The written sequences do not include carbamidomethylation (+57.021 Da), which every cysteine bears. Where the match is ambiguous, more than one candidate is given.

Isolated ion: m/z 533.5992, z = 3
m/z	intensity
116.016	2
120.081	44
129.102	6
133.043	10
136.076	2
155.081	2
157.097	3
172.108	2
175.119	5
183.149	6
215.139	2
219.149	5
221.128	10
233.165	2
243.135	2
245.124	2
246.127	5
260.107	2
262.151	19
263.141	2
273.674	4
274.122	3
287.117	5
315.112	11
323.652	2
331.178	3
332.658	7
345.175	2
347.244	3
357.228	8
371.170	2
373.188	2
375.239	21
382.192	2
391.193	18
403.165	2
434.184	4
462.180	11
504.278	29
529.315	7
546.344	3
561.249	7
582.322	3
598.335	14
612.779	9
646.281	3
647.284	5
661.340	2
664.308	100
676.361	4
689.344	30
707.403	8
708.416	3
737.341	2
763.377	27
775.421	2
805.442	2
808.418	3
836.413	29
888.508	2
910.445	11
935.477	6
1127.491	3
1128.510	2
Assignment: KFVPGCFVCLESR
Reliability: secure
Formula: C71H111N19O19S2
Mass error: +0.8 ppm
Bonds covered: 10 of 12
Identified fragments: 175.12 is y1; 262.15 is y2; 391.19 is y3; 504.28 is y4; 664.31 is y5; 332.66 is y5^2+; 763.38 is y6; 382.19 is y6^2+; 910.45 is y7; 1127.49 is y9; 612.78 is y10^2+; 375.24 is b3; 529.32 is b5; 689.34 is b6; 345.18 is b6^2+; 836.41 is b7; 935.48 is b8; 245.12 is y2-NH3; 647.28 is y5-NH3; 323.65 is y5-H2O^2+; 357.23 is b3-H2O; 347.24 is a3; 808.42 is a7; 155.08 is int. PG; 215.14 is int. LE-CO; 243.14 is int. LE; 246.13 is int. CL-CO; 260.11 is int. VC; 274.12 is int. CL; 315.11 is int. PGC; 373.19 is int. VCL; 403.17 is int. CLE; 462.18 is int. PGCF; 561.25 is int. PGCFV; 120.08 is imm. F; 133.04 is imm. C(cam)

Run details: Sample details: run type: standard. The method of fragmentation was HCD. The sample consists of synthetic peptides.